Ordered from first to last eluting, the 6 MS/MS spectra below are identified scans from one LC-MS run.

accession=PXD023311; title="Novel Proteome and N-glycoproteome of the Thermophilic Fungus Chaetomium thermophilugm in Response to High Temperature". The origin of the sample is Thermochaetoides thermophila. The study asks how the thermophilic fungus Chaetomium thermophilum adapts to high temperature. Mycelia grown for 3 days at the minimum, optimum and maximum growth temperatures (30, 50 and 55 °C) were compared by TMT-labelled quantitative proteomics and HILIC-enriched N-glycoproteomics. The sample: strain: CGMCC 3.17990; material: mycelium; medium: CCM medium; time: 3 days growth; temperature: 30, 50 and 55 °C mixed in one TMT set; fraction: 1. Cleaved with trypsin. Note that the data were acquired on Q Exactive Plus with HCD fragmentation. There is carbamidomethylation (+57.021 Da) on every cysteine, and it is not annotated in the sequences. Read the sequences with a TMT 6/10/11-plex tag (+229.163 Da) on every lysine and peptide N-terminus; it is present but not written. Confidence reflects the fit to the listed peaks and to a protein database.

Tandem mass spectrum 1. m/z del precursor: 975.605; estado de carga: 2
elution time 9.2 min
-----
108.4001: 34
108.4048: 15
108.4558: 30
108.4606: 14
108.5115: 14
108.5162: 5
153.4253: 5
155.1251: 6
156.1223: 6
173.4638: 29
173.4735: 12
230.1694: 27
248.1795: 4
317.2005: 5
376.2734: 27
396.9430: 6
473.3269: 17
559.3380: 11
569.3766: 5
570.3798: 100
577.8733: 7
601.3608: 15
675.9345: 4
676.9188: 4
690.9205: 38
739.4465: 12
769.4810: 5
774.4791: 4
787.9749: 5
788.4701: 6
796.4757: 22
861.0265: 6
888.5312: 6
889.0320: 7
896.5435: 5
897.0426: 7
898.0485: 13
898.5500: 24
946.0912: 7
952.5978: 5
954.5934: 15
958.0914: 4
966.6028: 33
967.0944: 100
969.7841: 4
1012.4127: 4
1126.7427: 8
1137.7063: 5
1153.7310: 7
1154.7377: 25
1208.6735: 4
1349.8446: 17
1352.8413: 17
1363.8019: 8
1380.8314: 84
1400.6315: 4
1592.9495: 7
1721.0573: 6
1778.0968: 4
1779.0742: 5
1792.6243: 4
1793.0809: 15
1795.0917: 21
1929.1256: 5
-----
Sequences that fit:
  SQRPVKPEPPK (0.99)
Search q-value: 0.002
Measured neutral mass: 1949.195 Da
Assigned peaks:
ion	m/z
cleaved tag	230.1694
b1	317.2005
y1	376.2734
y2	473.3269
y3	570.3798
b6 2+	577.8733
b3	601.3608
b8 2+	690.9205
b9 2+	739.4465
b10 2+	787.9749
b10 2+ isotope	788.4701
y5	796.4757
precursor-H2O 2+	966.6028
precursor-NH3 2+	967.0944
a6	1126.7427
b6-NH3	1137.7063
y6	1153.7310
b6	1154.7377
y8	1349.8446
a8	1352.8413
b8-NH3	1363.8019
b8	1380.8314

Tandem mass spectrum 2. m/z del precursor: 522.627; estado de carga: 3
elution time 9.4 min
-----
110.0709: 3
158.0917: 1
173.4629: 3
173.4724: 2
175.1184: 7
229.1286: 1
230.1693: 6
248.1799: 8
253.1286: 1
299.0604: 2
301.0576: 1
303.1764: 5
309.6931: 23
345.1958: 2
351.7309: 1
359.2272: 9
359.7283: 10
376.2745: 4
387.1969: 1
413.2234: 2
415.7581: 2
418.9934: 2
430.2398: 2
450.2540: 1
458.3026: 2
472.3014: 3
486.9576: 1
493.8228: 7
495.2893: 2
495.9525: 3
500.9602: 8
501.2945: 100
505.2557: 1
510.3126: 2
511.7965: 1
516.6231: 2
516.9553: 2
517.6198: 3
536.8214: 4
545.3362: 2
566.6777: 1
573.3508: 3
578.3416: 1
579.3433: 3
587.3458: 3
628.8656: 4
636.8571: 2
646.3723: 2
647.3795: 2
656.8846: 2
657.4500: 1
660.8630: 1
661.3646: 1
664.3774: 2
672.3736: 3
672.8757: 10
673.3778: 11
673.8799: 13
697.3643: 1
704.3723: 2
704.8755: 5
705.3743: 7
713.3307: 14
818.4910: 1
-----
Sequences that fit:
  DKQLETM[Oxidation]AR (0.90)
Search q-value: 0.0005
Measured neutral mass: 1564.859 Da
Assigned peaks:
ion	m/z
y1-NH3	158.0917
y1	175.1184
y2-NH3	229.1286
cleaved tag	230.1693
b1	345.1958
b2 2+	351.7309
b3 2+	415.7581
y4-CH4SO	430.2398
b4 2+	472.3014
precursor-CH4SO 3+	501.2945
precursor-H2O 3+	516.6231
precursor-NH3 3+	516.9553
b5 2+	536.8214
b6-H2O 2+	578.3416
b6 2+	587.3458
b7 2+	660.8630
b7 2+ isotope	661.3646

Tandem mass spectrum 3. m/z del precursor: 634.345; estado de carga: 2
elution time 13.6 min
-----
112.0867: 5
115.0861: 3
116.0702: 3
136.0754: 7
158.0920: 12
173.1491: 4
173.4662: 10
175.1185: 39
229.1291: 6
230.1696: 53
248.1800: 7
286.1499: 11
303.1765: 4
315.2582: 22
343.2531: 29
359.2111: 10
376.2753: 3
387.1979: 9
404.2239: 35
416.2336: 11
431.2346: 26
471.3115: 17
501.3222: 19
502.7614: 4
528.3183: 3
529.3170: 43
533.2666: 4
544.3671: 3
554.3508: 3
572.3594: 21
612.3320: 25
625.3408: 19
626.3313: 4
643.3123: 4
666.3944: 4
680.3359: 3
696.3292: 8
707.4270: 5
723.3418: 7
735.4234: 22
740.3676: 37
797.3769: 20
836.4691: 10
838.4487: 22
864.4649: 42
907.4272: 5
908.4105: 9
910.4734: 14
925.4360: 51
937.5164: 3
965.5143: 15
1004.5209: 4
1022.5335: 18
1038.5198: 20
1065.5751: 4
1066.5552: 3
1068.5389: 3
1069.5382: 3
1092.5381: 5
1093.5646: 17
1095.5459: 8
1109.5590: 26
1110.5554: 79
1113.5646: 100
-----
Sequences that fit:
  IQTYETGAR (0.99)
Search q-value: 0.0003
Measured neutral mass: 1266.675 Da
Assigned peaks:
ion	m/z
imm R-NH3	112.0867
imm Y	136.0754
y1-NH3	158.0920
y1	175.1185
y2-NH3	229.1291
cleaved tag	230.1696
y3-NH3	286.1499
y3	303.1765
a1	315.2582
b1	343.2531
y4-NH3	387.1979
y4	404.2239
b2	471.3115
y5	533.2666
a3	544.3671
b3-H2O	554.3508
b3	572.3594
precursor-H2O 2+	625.3408
y6	696.3292
a4	707.4270
b4	735.4234
y7	797.3769
a5	836.4691
b5	864.4649
y8-H2O	907.4272
y8-NH3	908.4105
y8	925.4360
a6	937.5164
b6	965.5143
b7-H2O	1004.5209
b7	1022.5335
a8	1065.5751
b8	1093.5646
Probably co-isolated: EGIPPDQQR, charge 2, m/z 634.84; its peaks: b2 416.2336, y3 431.2346, b3 529.3170, y5 643.3123, y6 740.3676, b6 838.4487, y8 910.4734

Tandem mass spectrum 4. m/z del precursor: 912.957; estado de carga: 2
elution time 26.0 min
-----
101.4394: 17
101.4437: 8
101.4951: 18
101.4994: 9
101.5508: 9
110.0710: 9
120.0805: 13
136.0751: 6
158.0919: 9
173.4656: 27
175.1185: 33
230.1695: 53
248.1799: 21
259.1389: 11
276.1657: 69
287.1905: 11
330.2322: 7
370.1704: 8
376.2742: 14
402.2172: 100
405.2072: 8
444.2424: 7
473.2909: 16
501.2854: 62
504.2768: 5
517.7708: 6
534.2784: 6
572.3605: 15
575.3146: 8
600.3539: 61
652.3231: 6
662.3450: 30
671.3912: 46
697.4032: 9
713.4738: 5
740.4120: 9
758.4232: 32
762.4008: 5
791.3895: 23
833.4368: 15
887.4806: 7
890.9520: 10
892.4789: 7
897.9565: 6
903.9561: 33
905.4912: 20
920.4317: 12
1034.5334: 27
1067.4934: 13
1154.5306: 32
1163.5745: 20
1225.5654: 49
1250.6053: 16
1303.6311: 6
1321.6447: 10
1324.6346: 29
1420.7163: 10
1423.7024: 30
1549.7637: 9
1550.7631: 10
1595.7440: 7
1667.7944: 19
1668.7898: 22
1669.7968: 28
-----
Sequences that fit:
  GDVVASFEESAVETR (0.99)
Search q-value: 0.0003
Measured neutral mass: 1823.899 Da
Assigned peaks:
ion	m/z
imm F	120.0805
y1-NH3	158.0919
y1	175.1185
cleaved tag	230.1695
y2-NH3	259.1389
y2	276.1657
b1	287.1905
b2	402.2172
y3	405.2072
a3	473.2909
b3	501.2854
y4	504.2768
a4	572.3605
y5	575.3146
b4	600.3539
y6	662.3450
b5	671.3912
b6-H2O	740.4120
b6	758.4232
y7	791.3895
b7-H2O	887.4806
precursor-H2O 2+	903.9561
b7	905.4912
y8	920.4317
b8	1034.5334
y9	1067.4934
y10	1154.5306
b9	1163.5745
y11	1225.5654
b10	1250.6053
b11-H2O	1303.6311
b11	1321.6447
y12	1324.6346
b12	1420.7163
y13	1423.7024
b13	1549.7637
b13 isotope	1550.7631

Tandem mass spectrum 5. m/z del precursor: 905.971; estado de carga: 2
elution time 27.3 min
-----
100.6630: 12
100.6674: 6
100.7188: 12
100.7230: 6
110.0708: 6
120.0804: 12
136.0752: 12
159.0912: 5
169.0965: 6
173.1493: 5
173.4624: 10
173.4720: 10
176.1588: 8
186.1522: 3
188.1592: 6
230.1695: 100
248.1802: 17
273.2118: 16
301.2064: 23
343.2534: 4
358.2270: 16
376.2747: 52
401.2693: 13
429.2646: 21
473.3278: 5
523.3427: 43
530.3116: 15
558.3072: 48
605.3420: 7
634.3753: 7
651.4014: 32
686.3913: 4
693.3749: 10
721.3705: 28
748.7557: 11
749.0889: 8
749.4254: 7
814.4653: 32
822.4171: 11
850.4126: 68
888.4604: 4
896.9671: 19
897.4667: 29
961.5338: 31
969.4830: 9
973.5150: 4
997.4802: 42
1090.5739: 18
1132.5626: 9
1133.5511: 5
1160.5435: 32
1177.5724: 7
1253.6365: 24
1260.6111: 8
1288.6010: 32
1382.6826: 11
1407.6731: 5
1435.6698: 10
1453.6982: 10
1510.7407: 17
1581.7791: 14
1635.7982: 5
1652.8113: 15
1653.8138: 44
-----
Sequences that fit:
  AGAEYEFYQFK (0.99)
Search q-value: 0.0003
Measured neutral mass: 1809.927 Da
Assigned peaks:
ion	m/z
imm F	120.0804
imm Y	136.0752
cleaved tag	230.1695
a1	273.2118
b1	301.2064
b2	358.2270
y1	376.2747
a3	401.2693
b3	429.2646
y2	523.3427
a4	530.3116
b4	558.3072
y3-NH3	634.3753
y3	651.4014
a5	693.3749
b5	721.3705
y4	814.4653
a6	822.4171
b6	850.4126
precursor-H2O 2+	896.9671
precursor-NH3 2+	897.4667
y5	961.5338
a7	969.4830
b7	997.4802
y6	1090.5739
b8	1160.5435
y7	1253.6365
a9	1260.6111
b9	1288.6010
y8	1382.6826
a10	1407.6731
b10	1435.6698
y10	1510.7407

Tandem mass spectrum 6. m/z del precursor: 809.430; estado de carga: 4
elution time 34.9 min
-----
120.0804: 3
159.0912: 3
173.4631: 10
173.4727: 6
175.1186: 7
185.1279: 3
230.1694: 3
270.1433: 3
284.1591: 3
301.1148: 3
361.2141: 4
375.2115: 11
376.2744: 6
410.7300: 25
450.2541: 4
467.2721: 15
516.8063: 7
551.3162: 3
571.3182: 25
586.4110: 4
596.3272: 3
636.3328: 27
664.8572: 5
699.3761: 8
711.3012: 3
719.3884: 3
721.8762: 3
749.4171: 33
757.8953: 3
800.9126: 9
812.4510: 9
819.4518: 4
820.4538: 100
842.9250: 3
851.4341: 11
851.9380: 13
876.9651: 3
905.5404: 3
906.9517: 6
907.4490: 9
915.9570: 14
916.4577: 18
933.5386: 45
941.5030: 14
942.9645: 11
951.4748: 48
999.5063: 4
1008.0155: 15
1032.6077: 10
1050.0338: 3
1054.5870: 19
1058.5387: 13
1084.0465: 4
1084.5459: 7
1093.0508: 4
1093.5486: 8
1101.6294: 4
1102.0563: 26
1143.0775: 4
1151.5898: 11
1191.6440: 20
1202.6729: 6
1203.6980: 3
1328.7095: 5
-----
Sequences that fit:
  GYWIAIVSTIAETSANHHLELQPGLER (0.99)
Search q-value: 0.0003
Measured neutral mass: 3233.691 Da
Assigned peaks:
ion	m/z
imm W	159.0912
y1	175.1186
int IA	185.1279
cleaved tag	230.1694
b2	450.2541
y5	571.3182
y10 2+	596.3272
b3	636.3328
y11 2+	664.8572
y6	699.3761
y12 2+	721.8762
b4	749.4171
y14 2+	800.9126
b5	820.4538
y15-NH3 2+	842.9250
y15 2+	851.4341
y15 2+ isotope	851.9380
a6	905.5404
y16-H2O 2+	906.9517
y16-NH3 2+	907.4490
y16 2+	915.9570
y16 2+ isotope	916.4577
b6	933.5386
y8	941.5030
y17-NH3 2+	942.9645
y17 2+	951.4748
y18-NH3 2+	999.5063
y18 2+	1008.0155
b7	1032.6077
y19-NH3 2+	1050.0338
y9	1054.5870
y19 2+	1058.5387
y20-H2O 2+	1093.0508
y20-NH3 2+	1093.5486
b8-H2O	1101.6294
y20 2+	1102.0563
y21-NH3 2+	1143.0775
y21 2+	1151.5898
y10	1191.6440
b9-H2O	1202.6729
y11	1328.7095